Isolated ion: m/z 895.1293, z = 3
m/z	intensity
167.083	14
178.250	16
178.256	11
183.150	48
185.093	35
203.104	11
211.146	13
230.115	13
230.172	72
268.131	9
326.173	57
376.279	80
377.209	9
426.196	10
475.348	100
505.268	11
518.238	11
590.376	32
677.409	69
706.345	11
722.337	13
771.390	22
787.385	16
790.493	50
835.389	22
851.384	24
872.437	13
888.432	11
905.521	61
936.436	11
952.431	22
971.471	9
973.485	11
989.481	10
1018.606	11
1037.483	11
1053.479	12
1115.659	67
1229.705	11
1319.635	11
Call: [+229.1629]-M[+31.9898]QSNETTTTQANPIDLSDVK[+229.1629] - fairly high
Modifications: a TMT 6/10/11-plex tag on the N-terminus, dioxidation on M1 and a TMT 6/10/11-plex tag on K20 | Chemical formula: C105[13C]8H189N27[15N]2O43S | Monoisotopic mass: 2682.3424 Da | Precursor error: +8.8 ppm | Bonds covered: 13 of 19 | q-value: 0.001 | Protein match: Uncharacterized protein (Dhaf_1039, B8FZM5) | Position in protein: 1-20 | Species: Desulfitobacterium hafniense | Observed mass: 2682.366 Da
Peaks accounted for:
376.279  y1
475.348  y2
590.376  y3
677.409  y4
790.493  y5
905.521  y6
1018.606  y7
1115.659  y8
1229.705  y9
722.337  b4
851.384  b5
952.431  b6
1053.479  b7
183.150  PI-CO internal
185.093  TT-H2O internal
203.104  TT internal
211.146  PI internal
230.115  TQ internal
326.173  PID internal
230.172  tag ion

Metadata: Taxonomy: Desulfitobacterium hafniense DCB-2. Recorded for this sample: strain: DCB-2; material: cells; extract: OFF-Gel peptide fraction; fraction: 01. Digestion enzyme: trypsin. Precursors were fragmented using HCD; instrument: Orbitrap Fusion Lumos.